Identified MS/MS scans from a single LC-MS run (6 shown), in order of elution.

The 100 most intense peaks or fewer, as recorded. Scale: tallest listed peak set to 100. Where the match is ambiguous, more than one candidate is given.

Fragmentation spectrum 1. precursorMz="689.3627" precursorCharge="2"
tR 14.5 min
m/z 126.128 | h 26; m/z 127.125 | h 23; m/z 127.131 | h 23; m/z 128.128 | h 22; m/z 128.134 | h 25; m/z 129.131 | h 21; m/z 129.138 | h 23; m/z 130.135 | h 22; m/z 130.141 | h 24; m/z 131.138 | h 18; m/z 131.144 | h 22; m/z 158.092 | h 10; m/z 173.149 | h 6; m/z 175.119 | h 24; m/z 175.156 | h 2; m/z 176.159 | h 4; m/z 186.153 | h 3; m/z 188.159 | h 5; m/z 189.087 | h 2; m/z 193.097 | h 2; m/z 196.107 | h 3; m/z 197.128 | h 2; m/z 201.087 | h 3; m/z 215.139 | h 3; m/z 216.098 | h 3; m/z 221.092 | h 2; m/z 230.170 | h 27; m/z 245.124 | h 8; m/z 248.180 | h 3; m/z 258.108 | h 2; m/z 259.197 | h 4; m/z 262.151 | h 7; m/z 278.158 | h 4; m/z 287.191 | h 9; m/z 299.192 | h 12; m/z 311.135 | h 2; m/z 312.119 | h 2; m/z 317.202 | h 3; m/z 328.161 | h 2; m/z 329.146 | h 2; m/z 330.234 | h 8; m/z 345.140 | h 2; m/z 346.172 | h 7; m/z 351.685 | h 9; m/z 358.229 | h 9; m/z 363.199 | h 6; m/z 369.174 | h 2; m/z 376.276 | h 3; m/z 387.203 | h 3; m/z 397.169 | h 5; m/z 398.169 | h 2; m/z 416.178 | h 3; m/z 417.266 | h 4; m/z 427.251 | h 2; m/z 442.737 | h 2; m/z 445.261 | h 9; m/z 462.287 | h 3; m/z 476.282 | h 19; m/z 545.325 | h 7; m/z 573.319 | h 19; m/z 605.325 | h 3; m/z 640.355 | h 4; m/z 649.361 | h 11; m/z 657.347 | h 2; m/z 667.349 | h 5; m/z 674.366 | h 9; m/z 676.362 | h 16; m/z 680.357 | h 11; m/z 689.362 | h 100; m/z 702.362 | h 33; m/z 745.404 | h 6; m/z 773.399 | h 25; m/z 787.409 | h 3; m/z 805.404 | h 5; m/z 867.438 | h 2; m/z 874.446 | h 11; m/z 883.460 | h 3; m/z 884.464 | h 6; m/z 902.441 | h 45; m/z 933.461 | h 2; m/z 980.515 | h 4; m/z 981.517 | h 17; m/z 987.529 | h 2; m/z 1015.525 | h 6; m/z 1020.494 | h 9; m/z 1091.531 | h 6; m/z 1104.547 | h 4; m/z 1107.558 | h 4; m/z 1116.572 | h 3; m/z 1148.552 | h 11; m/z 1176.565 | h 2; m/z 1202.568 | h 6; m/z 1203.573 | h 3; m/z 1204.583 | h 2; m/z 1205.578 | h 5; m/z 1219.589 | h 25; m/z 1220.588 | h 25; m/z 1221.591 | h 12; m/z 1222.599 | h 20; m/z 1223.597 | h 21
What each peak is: p(2+) at 689.362, b7 at 902.441, b5 at 702.362, intact tag at 230.170, tag reporter at 126.128, b6 at 773.399, tag reporter at 128.134, tag reporter at 130.141, y1 at 175.119, tag reporter at 127.125, tag reporter at 127.131, tag reporter at 129.138, tag reporter at 131.144, tag reporter at 128.128, tag reporter at 130.135, tag reporter at 129.131, y4 at 476.282, b4 at 573.319, tag reporter at 131.138, y6 at 676.362, a7 at 874.446, p-H2O(2+) at 680.357, y1-NH3 at 158.092, b2 at 358.229, b3 at 445.261, b1 at 287.191, a5 at 674.366, y9 at 1020.494, a2 at 330.234, y2-NH3 at 245.124, y3-NH3 at 346.172, y2 at 262.151, a4 at 545.325, b8 at 1015.525, y3 at 363.199, y10 at 1091.531, a6 at 745.404, y7 at 805.404, a1 at 259.197, a3 at 417.266, internal EA at 201.087, internal IT at 215.139, y5 at 605.325, internal SQ at 216.098, b9 at 1116.572, internal ASQE at 416.178, internal QE at 258.108, internal SQE at 345.140, internal IT-H2O at 197.128, internal TS at 189.087, internal QEA at 329.146, a8 at 987.529, internal QEA-H2O at 311.135, b3-H2O at 427.251, y8 at 933.461
Hits:
* (tmt)-GASQEAEITSR: firm
Error: +0.7 ppm; Species: Rattus norvegicus; Measured neutral mass: 1376.711 Da; Residues the ladder does not order: none

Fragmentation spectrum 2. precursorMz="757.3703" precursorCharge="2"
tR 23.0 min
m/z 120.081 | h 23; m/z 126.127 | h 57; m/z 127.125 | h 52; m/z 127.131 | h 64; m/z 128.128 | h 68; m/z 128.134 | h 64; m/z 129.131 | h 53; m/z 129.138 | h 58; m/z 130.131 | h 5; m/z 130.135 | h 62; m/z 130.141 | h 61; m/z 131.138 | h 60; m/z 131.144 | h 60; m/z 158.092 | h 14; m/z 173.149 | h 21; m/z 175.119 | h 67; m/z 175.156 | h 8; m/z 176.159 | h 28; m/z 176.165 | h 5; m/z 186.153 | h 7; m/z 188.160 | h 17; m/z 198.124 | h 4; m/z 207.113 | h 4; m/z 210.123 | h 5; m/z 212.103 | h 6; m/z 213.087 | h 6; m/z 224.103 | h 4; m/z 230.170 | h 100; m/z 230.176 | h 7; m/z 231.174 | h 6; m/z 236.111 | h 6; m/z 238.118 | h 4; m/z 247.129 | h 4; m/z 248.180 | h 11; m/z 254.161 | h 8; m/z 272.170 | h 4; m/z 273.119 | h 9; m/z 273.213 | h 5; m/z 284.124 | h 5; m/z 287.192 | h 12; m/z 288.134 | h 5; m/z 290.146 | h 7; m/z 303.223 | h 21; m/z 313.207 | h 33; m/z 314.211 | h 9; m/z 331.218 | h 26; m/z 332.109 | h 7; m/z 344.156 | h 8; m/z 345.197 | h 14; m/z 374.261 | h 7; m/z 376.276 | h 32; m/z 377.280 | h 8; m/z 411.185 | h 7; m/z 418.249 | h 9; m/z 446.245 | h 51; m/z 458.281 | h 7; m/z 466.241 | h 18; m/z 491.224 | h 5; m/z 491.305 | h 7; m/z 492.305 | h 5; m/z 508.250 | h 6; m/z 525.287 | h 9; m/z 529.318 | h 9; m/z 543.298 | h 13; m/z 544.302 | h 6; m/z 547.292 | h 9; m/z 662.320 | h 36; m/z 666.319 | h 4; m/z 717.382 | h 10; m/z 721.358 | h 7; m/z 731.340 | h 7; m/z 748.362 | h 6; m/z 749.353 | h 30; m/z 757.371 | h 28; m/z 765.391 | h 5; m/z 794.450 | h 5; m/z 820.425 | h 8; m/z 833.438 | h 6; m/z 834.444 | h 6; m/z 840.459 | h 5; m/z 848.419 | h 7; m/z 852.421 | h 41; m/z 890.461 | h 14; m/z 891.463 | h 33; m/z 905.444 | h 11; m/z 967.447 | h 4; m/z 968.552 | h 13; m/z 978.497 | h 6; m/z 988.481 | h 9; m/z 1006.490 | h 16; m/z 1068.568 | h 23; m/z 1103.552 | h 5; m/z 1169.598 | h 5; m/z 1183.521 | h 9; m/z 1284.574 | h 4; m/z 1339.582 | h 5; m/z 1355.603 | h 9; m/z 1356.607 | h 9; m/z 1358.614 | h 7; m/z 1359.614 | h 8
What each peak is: intact tag at 230.170, tag reporter at 128.128, y1 at 175.119, tag reporter at 128.134, tag reporter at 127.131, tag reporter at 130.135, tag reporter at 130.141, tag reporter at 131.144, tag reporter at 131.138, tag reporter at 129.138, tag reporter at 126.127, tag reporter at 129.131, tag reporter at 127.125, y8 at 852.421, b4 at 662.320, b5 at 749.353, p(2+) at 757.371, b1 at 331.218, F immonium at 120.081, a1 at 303.223, b8 at 1006.490, y1-NH3 at 158.092, b7 at 905.444, y2-NH3 at 273.119, b3 at 547.292, y11 at 1183.521, b8-H2O at 988.481, b2 at 418.249, y3-NH3 at 344.156, a6 at 820.425, b5-H2O at 731.340, y2 at 290.146, b6 at 848.419, a5 at 721.358, internal SED at 332.109, y4 at 508.250, intact tag M+1 at 231.174, a8 at 978.497, p-H2O(2+) at 748.362, y7 at 765.391, y4-NH3 at 491.224, tag reporter at 130.131, y6 at 666.319, y9 at 967.447
Hits:
* (tmt)-TSEDSVGTFADR: firm
Error: +0.1 ppm; Species: Rattus norvegicus; Measured neutral mass: 1512.726 Da; Residues the ladder does not order: F9-A10

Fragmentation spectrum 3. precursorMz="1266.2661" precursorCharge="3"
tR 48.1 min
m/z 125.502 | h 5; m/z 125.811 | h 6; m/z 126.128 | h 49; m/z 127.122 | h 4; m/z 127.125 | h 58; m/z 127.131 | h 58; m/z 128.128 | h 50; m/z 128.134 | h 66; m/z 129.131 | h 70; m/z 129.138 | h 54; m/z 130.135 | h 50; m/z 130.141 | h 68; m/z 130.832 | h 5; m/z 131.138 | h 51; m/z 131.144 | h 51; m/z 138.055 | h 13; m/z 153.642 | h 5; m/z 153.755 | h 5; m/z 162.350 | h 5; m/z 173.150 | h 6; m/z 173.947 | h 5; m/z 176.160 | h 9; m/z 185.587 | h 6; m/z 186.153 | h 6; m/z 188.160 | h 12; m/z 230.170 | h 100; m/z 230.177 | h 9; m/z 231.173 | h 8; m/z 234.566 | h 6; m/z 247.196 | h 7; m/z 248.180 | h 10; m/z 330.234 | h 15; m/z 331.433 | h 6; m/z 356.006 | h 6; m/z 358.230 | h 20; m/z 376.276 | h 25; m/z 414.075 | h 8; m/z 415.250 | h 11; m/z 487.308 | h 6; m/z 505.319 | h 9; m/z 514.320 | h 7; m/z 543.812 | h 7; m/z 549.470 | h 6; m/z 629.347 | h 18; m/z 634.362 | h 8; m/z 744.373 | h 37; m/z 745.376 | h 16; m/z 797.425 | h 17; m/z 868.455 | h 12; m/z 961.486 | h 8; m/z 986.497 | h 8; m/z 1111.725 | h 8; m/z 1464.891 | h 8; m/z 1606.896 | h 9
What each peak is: intact tag at 230.170, tag reporter at 129.131, tag reporter at 130.141, tag reporter at 128.134, tag reporter at 127.125, tag reporter at 127.131, tag reporter at 129.138, tag reporter at 131.138, tag reporter at 131.144, tag reporter at 130.135, tag reporter at 128.128, tag reporter at 126.128, b5 at 744.373, y1 at 376.276, b1 at 358.230, b4 at 629.347, y4 at 797.425, b5 M+1 at 745.376, a1 at 330.234, b2 at 415.250, y2 at 505.319, b7 at 986.497, intact tag M+1 at 231.173, y3 at 634.362, b3 at 514.320, y2-H2O at 487.308, tag reporter at 127.122
Hits:
* (tmt)-QGVDDIEK(tmt)FEDEGAGFEESSEAGDYEEK(tmt): good
Error: +0.9 ppm; Species: Rattus norvegicus; Measured neutral mass: 3795.776 Da; Residues the ladder does not order: I6-E7, K8-D24

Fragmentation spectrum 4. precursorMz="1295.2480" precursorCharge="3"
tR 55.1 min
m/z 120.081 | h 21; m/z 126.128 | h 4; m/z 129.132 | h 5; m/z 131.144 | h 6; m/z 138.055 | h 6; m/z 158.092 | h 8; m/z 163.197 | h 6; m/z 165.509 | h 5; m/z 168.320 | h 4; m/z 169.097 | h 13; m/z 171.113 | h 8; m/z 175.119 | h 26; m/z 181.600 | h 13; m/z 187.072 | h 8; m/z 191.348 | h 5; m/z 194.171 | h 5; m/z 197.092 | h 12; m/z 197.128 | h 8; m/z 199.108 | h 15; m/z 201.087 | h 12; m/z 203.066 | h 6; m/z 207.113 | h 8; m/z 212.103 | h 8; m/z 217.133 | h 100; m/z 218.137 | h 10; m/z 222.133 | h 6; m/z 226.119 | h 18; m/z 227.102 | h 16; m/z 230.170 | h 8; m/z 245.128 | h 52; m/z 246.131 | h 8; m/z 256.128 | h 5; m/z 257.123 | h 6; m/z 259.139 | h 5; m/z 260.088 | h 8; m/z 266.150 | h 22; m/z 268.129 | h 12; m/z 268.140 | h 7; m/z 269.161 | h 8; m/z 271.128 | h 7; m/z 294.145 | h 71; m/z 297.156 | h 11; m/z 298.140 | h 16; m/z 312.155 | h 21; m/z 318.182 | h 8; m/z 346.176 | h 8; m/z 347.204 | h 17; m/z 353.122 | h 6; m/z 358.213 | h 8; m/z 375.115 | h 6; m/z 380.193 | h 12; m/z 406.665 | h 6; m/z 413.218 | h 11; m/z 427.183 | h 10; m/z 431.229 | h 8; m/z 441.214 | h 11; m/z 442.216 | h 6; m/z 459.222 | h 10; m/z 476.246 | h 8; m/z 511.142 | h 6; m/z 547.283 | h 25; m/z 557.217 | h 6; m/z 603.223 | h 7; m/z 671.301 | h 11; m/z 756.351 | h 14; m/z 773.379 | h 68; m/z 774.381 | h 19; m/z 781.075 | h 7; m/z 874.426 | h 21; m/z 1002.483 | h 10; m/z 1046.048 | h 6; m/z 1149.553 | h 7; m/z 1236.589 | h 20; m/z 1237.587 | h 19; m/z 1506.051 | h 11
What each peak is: b3-H2O at 294.145, y7 at 773.379, y1 at 175.119, y5 at 547.283, y8 at 874.426, F immonium at 120.081, b3 at 312.155, y11 at 1236.589, y7 M+1 at 774.381, y11 M+1 at 1237.587, internal PAG at 226.119, y3 at 347.204, internal PEA at 298.140, y7-NH3 at 756.351, b2-H2O at 197.092, internal PAGA at 297.156, b4-H2O at 441.214, y9 at 1002.483, b4 at 459.222, internal PEAE at 427.183, y4 at 476.246, internal PFL at 358.213, y1-NH3 at 158.092, a4 at 431.229, internal GDS at 260.088, internal TPF at 346.176, y10 at 1149.553, tag reporter at 131.144, b4-H2O M+1 at 442.216, internal SGDD at 375.115, y2-NH3 at 259.139, tag reporter at 129.132, tag reporter at 126.128
Hits:
* (ac)-ATPFLPAGATTGDSGGELSSGDDSGDLESFQTPEAEATR: good
Error: +0.8 ppm; Species: Rattus norvegicus; Measured neutral mass: 3882.722 Da; Residues the ladder does not order: A1-P3, L5-E28, P33-E34, A37-T38

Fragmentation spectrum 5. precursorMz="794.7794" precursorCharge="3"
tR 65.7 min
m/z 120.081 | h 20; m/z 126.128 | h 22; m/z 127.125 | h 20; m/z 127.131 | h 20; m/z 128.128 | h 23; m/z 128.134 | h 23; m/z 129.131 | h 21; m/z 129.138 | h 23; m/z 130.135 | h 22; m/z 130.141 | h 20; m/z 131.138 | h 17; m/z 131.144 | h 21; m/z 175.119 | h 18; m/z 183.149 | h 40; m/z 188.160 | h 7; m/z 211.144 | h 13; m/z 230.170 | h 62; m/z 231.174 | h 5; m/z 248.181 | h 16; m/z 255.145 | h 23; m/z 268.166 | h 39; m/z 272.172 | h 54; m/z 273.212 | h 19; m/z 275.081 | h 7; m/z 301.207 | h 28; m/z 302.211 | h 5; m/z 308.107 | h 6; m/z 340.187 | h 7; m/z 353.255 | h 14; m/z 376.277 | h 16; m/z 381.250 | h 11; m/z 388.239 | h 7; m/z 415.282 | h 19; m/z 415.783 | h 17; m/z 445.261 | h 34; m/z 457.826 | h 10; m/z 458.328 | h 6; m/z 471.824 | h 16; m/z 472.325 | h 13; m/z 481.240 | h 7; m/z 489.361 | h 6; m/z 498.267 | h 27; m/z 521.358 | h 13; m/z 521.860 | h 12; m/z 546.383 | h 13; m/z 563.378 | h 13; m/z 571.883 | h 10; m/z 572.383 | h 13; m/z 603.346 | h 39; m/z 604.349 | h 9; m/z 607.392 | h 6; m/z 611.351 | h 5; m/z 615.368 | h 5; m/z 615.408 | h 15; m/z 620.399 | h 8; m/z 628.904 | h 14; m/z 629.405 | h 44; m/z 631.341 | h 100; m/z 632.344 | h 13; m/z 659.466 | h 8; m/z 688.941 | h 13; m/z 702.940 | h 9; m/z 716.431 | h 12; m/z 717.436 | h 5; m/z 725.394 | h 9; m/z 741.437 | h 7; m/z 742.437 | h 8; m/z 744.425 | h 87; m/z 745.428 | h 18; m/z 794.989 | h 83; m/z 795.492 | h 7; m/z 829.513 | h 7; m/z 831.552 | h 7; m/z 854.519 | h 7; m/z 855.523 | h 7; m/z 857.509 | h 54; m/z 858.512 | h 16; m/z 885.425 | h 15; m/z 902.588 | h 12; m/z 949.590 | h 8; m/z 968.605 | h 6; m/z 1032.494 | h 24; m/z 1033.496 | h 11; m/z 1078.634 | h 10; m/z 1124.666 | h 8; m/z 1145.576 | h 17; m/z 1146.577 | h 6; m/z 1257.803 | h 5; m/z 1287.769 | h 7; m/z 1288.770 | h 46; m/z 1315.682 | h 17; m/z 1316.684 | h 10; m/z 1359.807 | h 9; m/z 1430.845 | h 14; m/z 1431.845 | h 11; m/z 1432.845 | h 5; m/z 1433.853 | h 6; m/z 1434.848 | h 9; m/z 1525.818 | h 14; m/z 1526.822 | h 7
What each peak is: b4 at 631.341, b5 at 744.425, intact tag at 230.170, b6 at 857.509, y2 at 272.172, a4 at 603.346, internal PIG at 268.166, b3 at 445.261, y4 at 498.267, y8 at 1032.494, tag reporter at 129.138, tag reporter at 128.128, tag reporter at 128.134, y2-NH3 at 255.145, tag reporter at 130.135, tag reporter at 126.128, tag reporter at 131.144, tag reporter at 129.131, tag reporter at 130.141, F immonium at 120.081, tag reporter at 127.125, tag reporter at 127.131, b5 M+1 at 745.428, y1 at 175.119, y9 at 1145.576, tag reporter at 131.138, y11 at 1315.682, b6 M+1 at 858.512, y7 at 885.425, y13 at 1525.818, b4 M+1 at 632.344, a5 at 716.431, y8 M+1 at 1033.496, internal IPIG at 381.250, y11 M+1 at 1316.684, a4 M+1 at 604.349, y6 at 725.394, b9 at 1124.666, y4-NH3 at 481.240, b2 at 388.239, y13 M+1 at 1526.822, a6 at 829.513, internal LPE at 340.187, y9 M+1 at 1146.577, intact tag M+1 at 231.174, a5 M+1 at 717.436, y5 at 611.351
Hits:
* (tmt)-SAGWIIPIGLLFC(cam)NLPEPR: firm
Error: +1.3 ppm; Measured neutral mass: 2381.316 Da; Residues the ladder does not order: S1-A2, P7-I8, P16-E17

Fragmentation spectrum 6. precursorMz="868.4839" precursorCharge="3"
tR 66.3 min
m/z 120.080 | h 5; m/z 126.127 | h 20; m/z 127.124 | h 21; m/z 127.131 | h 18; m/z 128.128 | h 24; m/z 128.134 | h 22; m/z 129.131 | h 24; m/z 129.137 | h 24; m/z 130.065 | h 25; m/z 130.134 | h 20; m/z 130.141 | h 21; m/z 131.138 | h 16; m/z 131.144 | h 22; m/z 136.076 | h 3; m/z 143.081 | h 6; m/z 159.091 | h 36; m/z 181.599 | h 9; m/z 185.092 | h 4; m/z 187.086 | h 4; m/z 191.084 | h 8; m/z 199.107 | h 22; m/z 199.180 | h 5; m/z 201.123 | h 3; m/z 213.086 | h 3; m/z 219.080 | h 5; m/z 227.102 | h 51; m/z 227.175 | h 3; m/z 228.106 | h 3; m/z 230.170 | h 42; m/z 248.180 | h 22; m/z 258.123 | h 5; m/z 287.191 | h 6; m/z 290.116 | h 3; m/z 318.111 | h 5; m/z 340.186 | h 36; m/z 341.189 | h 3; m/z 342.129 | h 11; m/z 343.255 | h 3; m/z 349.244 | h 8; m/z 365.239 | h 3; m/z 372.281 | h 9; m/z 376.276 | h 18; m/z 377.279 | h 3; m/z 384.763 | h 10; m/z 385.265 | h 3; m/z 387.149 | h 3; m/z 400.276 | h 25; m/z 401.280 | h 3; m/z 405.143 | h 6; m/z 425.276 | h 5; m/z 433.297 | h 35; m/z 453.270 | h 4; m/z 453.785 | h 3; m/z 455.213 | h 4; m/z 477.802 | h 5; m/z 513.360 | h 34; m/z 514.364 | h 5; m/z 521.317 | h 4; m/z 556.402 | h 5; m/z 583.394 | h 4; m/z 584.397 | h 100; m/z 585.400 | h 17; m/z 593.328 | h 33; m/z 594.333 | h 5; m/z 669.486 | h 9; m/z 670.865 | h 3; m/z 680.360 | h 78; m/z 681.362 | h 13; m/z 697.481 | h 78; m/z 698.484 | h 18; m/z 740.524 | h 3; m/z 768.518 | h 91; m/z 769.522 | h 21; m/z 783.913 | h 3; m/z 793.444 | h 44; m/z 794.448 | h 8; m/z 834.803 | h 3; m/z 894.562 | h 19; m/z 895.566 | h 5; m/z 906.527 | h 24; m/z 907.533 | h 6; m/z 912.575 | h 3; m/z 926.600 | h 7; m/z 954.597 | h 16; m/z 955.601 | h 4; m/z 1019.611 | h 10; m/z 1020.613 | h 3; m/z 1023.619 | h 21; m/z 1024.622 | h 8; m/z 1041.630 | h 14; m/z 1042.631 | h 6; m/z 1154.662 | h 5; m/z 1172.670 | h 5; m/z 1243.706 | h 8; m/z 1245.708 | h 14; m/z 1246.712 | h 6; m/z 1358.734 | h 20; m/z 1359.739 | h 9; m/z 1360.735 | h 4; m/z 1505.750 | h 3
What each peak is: b4 at 584.397, b6 at 768.518, b5 at 697.481, y4 at 680.360, internal PE at 227.102, y5 at 793.444, intact tag at 230.170, internal PEL at 340.186, W immonium at 159.091, y2 at 433.297, b3 at 513.360, y3 at 593.328, b2 at 400.276, y6 at 906.527, tag reporter at 129.131, tag reporter at 129.137, tag reporter at 128.128, tag reporter at 128.134, internal PE-CO at 199.107, tag reporter at 131.144, tag reporter at 130.141, b8-H2O at 1023.619, b6 M+1 at 769.522, tag reporter at 127.124, tag reporter at 130.134, tag reporter at 126.127, b11 at 1358.734, b5 M+1 at 698.484, tag reporter at 127.131, y1 at 376.276, b4 M+1 at 585.400, b7 at 954.597, tag reporter at 131.138, y9 at 1245.708, b8 at 1041.630, y4 M+1 at 681.362, internal DPE at 342.129, y7 at 1019.611, a2 at 372.281, a5 at 669.486, b11 M+1 at 1359.739, b10 at 1243.706, internal SM-CO at 191.084, b8-H2O M+1 at 1024.622, y5 M+1 at 794.448, a7 at 926.600, b8 M+1 at 1042.631, y9 M+1 at 1246.712, b1 at 287.191, y6 M+1 at 907.533, internal SMAD at 405.143, internal AW at 258.123, internal IL-CO at 199.180, b9 at 1172.670, a4 at 556.402, internal MAD at 318.111, b9-H2O at 1154.662, internal SM at 219.080, y3 M+1 at 594.333, b3 M+1 at 514.364, b7 M+1 at 955.601, internal PELL at 453.270, b11 M+2 at 1360.735, internal DPEL at 455.213, internal DP-CO at 185.092, internal SMA at 290.116, b2 M+1 at 401.280, internal IL at 227.175, a6 at 740.524, y7 M+1 at 1020.613, y1 M+1 at 377.279, internal DP at 213.086, internal PEL M+1 at 341.189, internal PE M+1 at 228.106, internal LS at 201.123
Hits:
* (tmt)-GILAIAWSMADPELLLSC(cam)GK(tmt): firm
Error: +1.2 ppm; Species: Rattus norvegicus; Measured neutral mass: 2602.430 Da; Residues the ladder does not order: P12-E13

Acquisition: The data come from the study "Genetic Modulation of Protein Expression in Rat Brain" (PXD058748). The sample was obtained from Rattus norvegicus. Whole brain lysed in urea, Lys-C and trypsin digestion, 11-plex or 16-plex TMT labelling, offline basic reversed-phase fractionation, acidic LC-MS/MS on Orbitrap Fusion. Sample conditions: material: whole brain. The protease used was trypsin. Data were collected with HCD fragmentation on Orbitrap Fusion.